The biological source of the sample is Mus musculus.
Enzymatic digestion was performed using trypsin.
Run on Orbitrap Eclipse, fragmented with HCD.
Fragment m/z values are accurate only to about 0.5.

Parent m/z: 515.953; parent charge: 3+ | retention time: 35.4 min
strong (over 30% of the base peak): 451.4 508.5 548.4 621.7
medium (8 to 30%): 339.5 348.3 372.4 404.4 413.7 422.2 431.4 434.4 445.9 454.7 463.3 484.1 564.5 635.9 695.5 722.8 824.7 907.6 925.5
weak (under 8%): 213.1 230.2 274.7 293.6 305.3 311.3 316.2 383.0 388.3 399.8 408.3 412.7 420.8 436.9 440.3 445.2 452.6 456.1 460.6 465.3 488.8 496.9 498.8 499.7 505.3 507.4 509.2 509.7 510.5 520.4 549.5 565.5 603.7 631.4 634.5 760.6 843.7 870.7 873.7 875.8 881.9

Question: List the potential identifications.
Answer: (+304.21)-ENM(+15.99)ETIGK(+304.21) (prob. 99%)

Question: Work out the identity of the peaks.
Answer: y2 508.5 | b2 or b7^2 548.4 | y3 621.7 | y1 451.4 | b3^2 348.3 | b3 695.5 | b5-H2O 907.6 | b1 434.4 | b5^2 463.3 | b5 925.5 | y1+i 452.6

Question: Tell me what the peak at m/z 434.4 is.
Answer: m/z 434.4 is due to b1, that is, the first residue (E), charge 1+.

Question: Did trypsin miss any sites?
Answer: None present.

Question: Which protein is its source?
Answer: Receptor activity-modifying protein 1 (Ramp1, Q9WTJ5), residues 46 to 53.

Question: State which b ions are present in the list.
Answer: b1, b3 and b5.